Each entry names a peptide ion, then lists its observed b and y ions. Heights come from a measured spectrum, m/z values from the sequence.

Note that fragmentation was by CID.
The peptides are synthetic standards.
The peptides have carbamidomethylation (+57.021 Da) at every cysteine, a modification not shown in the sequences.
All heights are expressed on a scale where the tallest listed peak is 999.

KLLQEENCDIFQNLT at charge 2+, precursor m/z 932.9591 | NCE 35
[347.193,20] (y3)
[355.270,40] (b3)
[475.251,80] (y4)
[483.329,30] (b4)
[612.372,50] (b5)
[622.320,140] (y5)
[695.837,20] (b11++)
[735.404,30] (y6)
[741.414,110] (b6)
[759.867,100] (b12++)
[816.888,270] (b13++)
[850.430,80] (y7)
[855.457,110] (b7)
[873.430,999] (b14++)
[1010.461,30] (y8)
[1015.488,70] (b8)
[1124.504,60] (y9)
[1130.515,100] (b9)
[1243.599,639] (b10)
[1253.547,30] (y10)
[1382.589,30] (y11)
[1390.667,270] (b11)
[1510.648,40] (y12)
[1518.726,190] (b12)
[1623.732,20] (y13)
[1632.769,20] (b13)

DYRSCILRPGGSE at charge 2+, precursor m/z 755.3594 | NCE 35
[446.188,40] (y5)
[532.769,20] (b8++)
[602.289,20] (y6)
[616.314,20] (y11++)
[681.833,30] (b12++)
[682.261,30] (b5)
[697.846,999] (y12++)
[715.373,20] (y7)
[988.488,10] (y9)
[1075.520,40] (y10)

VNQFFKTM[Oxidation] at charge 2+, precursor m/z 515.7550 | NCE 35
[166.053,40] (y1)
[214.119,220] (b2)
[267.101,190] (y2)
[271.636,30] (y4++)
[342.177,280] (b3)
[345.170,10] (y5++)
[382.708,20] (b6++)
[395.196,470] (y3)
[409.199,370] (y6++)
[433.232,60] (b7++)
[466.221,220] (y7++)
[489.246,360] (b4)
[542.264,899] (y4)
[636.314,200] (b5)
[689.333,999] (y5)
[764.409,80] (b6)
[817.391,599] (y6)
[865.457,110] (b7)
[931.434,40] (y7)

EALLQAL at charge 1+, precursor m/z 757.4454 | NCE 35
[314.171,110] (b3)
[331.198,150] (y3)
[427.255,130] (b4)
[444.282,120] (y4)
[555.314,500] (b5)
[557.366,100] (y5)
[626.351,999] (b6)

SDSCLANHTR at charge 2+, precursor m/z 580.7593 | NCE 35
[175.119,58] (y1)
[203.066,12] (b2)
[276.167,163] (y2)
[290.098,23] (b3)
[356.198,12] (y6++)
[413.226,209] (y3)
[436.214,128] (y7++)
[443.180,23] (b8++)
[450.129,35] (b4)
[479.730,999] (y8++)
[493.703,46] (b9++)
[527.268,488] (y4)
[537.243,139] (y9++)
[563.213,639] (b5)
[598.306,558] (y5)
[634.250,58] (b6)
[711.390,244] (y6)
[748.293,23] (b7)
[871.420,58] (y7)
[885.352,116] (b8)
[958.452,58] (y8)
[986.400,81] (b9)

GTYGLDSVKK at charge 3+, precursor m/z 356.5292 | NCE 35
[147.113,20] (y1)
[159.076,90] (b2)
[231.158,60] (y4++)
[288.671,10] (y5++)
[322.140,10] (b3)
[345.213,150] (y6++)
[374.276,170] (y3)
[455.256,999] (y8++)
[461.308,40] (y4)

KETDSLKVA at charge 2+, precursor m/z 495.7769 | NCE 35
[189.123,130] (y2)
[258.145,30] (b2)
[317.218,50] (y3)
[359.193,20] (b3)
[367.208,10] (y7++)
[401.719,40] (b7++)
[430.302,20] (y4)
[431.729,110] (y8++)
[451.253,999] (b8++)
[474.219,210] (b4)
[517.334,80] (y5)
[561.251,20] (b5)
[632.361,20] (y6)
[674.336,270] (b6)
[733.409,130] (y7)
[802.430,549] (b7)
[862.452,190] (y8)
[901.499,10] (b8)

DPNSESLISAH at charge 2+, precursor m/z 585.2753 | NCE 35
[213.087,108] (b2)
[227.114,108] (y2)
[270.661,27] (y5++)
[314.146,432] (y3)
[327.130,81] (b3)
[378.698,54] (y7++)
[414.162,297] (b4)
[422.214,81] (y8++)
[427.230,324] (y4)
[479.235,243] (y9++)
[527.762,999] (y10++)
[540.314,540] (y5)
[543.205,567] (b5)
[627.346,567] (y6)
[630.237,162] (b6)
[743.321,216] (b7)
[756.389,459] (y7)
[843.421,351] (y8)
[856.405,324] (b8)
[943.437,54] (b9)
[957.464,189] (y9)
[1014.474,189] (b10)

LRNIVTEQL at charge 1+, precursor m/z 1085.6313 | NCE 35
[384.235,20] (b3)
[497.319,20] (b4)
[596.388,30] (b5)
[697.436,40] (b6)
[826.478,470] (b7)
[954.537,180] (b8)
[972.547,999] (y8)

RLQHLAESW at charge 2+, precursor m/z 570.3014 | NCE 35
[205.097,140] (y1)
[268.159,30] (b4++)
[270.192,40] (b2)
[292.129,320] (y2)
[324.701,140] (b5++)
[360.219,260] (b6++)
[398.251,140] (b3)
[421.172,50] (y3)
[424.741,589] (b7++)
[468.257,999] (b8++)
[492.209,90] (y4)
[535.310,320] (b4)
[605.293,50] (y5)
[648.394,470] (b5)
[719.431,400] (b6)
[742.352,90] (y6)
[848.474,420] (b7)
[935.506,120] (b8)

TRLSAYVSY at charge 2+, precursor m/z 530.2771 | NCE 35
[182.081,230] (y1)
[258.156,20] (b2)
[269.113,649] (y2)
[368.182,110] (y3)
[396.224,60] (b7++)
[439.740,230] (b8++)
[458.272,30] (b4)
[602.282,10] (y5)
[692.373,220] (b6)
[791.441,999] (b7)
[802.398,30] (y7)
[878.473,430] (b8)

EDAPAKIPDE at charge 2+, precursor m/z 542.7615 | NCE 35
[245.077,230] (b2)
[263.087,50] (y2)
[316.114,80] (b3)
[336.682,20] (y6++)
[360.140,689] (y3)
[363.195,30] (b7++)
[385.208,999] (y7++)
[411.721,60] (b8++)
[413.167,90] (b4)
[420.727,150] (y8++)
[469.235,150] (b9++)
[473.224,160] (y4)
[478.240,140] (y9++)
[484.204,250] (b5)
[601.319,170] (y5)
[612.299,50] (b6)
[672.356,140] (y6)
[725.383,250] (b7)
[769.409,490] (y7)
[822.436,20] (b8)
[840.446,120] (y8)
[937.463,50] (b9)
[955.473,20] (y9)

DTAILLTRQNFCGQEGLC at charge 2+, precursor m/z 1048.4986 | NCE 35
[349.154,50] (y3)
[401.203,30] (b4)
[478.197,100] (y4)
[514.287,70] (b5)
[606.255,30] (y5)
[627.371,70] (b6)
[663.277,200] (y6)
[684.793,10] (y11++)
[728.419,60] (b7)
[735.317,10] (y12++)
[745.875,30] (b13++)
[791.859,20] (y13++)
[809.904,120] (b14++)
[823.307,450] (y7)
[848.401,100] (y14++)
[874.425,260] (b15++)
[884.520,380] (b8)
[902.936,470] (b16++)
[904.943,80] (y15++)
[940.461,40] (y16++)
[959.478,999] (b17++)
[970.376,400] (y8)
[990.985,100] (y17++)
[1012.579,430] (b9)
[1084.419,170] (y9)
[1126.621,589] (b10)
[1212.477,190] (y10)
[1273.690,879] (b11)
[1368.578,170] (y11)
[1433.721,440] (b12)
[1469.626,160] (y12)
[1490.742,100] (b13)
[1582.710,80] (y13)
[1618.801,260] (b14)
[1695.794,40] (y14)
[1747.843,230] (b15)
[1804.865,50] (b16)
[1917.949,20] (b17)